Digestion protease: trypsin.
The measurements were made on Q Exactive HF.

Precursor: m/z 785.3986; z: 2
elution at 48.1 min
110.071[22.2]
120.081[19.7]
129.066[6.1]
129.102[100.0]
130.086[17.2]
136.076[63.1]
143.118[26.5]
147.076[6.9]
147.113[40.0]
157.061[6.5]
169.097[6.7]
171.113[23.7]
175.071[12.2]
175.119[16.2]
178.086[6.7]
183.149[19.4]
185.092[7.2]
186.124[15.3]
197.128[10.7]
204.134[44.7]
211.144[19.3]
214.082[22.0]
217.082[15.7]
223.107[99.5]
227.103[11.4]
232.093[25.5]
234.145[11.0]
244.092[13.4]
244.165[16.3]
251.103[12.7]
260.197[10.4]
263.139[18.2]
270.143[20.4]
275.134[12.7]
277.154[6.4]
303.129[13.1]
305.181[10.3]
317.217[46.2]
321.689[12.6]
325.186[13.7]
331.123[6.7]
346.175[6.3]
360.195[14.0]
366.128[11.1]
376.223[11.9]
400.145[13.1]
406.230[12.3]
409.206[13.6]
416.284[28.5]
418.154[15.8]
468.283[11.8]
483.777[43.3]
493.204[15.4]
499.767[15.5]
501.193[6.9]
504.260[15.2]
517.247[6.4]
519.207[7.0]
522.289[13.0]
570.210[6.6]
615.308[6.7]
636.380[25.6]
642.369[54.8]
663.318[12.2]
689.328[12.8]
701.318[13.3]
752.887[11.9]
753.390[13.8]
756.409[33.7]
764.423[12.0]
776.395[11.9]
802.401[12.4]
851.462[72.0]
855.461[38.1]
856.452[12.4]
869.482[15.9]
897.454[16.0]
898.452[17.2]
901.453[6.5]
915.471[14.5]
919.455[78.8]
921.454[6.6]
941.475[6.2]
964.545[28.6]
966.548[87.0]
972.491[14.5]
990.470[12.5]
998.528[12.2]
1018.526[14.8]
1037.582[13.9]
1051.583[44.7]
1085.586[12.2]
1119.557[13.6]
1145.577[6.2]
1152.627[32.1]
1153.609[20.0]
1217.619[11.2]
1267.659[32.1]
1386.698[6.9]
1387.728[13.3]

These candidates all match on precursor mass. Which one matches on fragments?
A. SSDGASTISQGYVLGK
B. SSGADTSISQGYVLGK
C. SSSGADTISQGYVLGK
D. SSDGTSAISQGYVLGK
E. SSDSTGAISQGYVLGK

Candidate B: SSGADTSISQGYVLGK.

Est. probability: 90%
Ion assignments: y1-H2O (129.102), y1-NH3 (130.086), imm Y (136.076), a2 (147.076), y1 (147.113), b2-H2O (157.061), b2 (175.071), y2-H2O (186.124), y2 (204.134), b3-H2O (214.082), b3 (232.093), int GAD (244.092), a4 (275.134), b4 (303.129), y3 (317.217), int SGAD (331.123), int YVL (376.223), b5-H2O (400.145), y4 (416.284), b5 (418.154), b6-H2O (501.193), b6 (519.207), y6 (636.380), b8-H2O (701.318), y7 (764.423), precursor-H2O²⁺ (776.395), y8 (851.462), y9 (964.545), y10 (1051.583), y11 (1152.627), y12 (1267.659)